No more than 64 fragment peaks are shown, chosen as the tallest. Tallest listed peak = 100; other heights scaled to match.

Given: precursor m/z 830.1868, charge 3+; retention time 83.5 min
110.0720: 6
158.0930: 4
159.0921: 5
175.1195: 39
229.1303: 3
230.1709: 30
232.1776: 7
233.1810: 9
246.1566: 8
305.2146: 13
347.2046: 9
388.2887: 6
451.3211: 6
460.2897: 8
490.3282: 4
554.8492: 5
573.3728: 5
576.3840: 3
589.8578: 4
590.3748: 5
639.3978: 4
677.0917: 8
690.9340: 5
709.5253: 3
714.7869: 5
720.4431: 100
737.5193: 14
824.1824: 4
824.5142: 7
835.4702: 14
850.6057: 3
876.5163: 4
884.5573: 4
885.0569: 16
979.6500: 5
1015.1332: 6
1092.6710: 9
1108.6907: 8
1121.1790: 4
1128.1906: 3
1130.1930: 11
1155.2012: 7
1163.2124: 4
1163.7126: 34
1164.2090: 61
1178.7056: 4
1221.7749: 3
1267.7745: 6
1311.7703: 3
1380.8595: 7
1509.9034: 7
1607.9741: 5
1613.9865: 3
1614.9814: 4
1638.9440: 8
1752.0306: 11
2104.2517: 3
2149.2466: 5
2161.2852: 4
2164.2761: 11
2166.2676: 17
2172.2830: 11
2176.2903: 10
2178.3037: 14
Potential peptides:
  [+304.2071]-K[+304.2071]IEEIK[+304.2071]DFLLTAR | confident
PTMs: a TMTpro tag on the N-terminus, a TMTpro tag on K1 and a TMTpro tag on K6 | Error: +5.6 ppm | Intensity explained: 50% | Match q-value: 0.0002 | Taxon: Mus musculus | Observed mass: 2487.539 Da | Stretches of unproven order: none
Explained peaks: 720.4431 (y6), 175.1195 (y1), 885.0569 (b7^2), 737.5193 (b1), 835.4702 (y7), 305.2146 (cleaved tag), 1752.0306 (y12), 347.2046 (y3), 1638.9440 (y11), 1108.6907 (b4), 246.1566 (y2), 460.2897 (y4), 1380.8595 (y9), 824.5142 (parent-NH3^3), 1509.9034 (y10), 1267.7745 (y8), 1015.1332 (b9^2), 573.3728 (y5), 690.9340 (y9^2), 979.6500 (b3), 554.8492 (b4^2), 876.5163 (y12^2), 158.0930 (y1-NH3), 490.3282 (b3^2), 824.1824 (parent-H2O^3), 850.6057 (b2), 709.5253 (a1), 1221.7749 (b5), 229.1303 (y2-NH3)

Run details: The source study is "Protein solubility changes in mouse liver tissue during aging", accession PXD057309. The sample was sourced from Mus musculus. The study examines how protein solubility changes in mouse liver with age, profiling soluble and insoluble (insolubilome) protein fractions. Liver tissue fractions from mice of different ages were TMT 18-plex labelled, pooled and fractionated, so each run holds all conditions. Sample details: run type: fraction series; material: liver; fraction: 22. Digestion enzyme: trypsin. These are HCD spectra acquired on Orbitrap Exploris 480.